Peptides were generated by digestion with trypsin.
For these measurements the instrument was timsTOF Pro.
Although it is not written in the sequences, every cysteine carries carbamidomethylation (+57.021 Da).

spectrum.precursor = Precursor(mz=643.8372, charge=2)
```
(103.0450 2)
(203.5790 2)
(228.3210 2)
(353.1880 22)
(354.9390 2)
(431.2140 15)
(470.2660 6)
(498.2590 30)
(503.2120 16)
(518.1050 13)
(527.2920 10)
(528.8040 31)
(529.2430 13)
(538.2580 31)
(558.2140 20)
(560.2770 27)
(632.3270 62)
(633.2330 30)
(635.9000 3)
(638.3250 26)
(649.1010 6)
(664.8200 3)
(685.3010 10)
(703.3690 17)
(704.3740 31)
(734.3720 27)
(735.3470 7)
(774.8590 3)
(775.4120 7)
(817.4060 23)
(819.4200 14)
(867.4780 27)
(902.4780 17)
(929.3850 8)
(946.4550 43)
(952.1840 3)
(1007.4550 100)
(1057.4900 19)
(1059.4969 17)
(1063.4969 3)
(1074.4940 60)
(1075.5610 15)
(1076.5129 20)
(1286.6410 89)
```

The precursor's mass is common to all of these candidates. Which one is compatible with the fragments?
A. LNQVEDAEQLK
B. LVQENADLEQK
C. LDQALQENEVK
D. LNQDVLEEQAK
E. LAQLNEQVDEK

B, sequence LVQENADLEQK.

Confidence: 99%
Assignments:
mz,ion
470.2660,b4
529.2430,y9-NH3++
632.3270,y5
638.3250,b6-NH3
703.3690,y6
817.4060,y7
946.4550,y8
1057.4900,y9-NH3
1074.4940,y9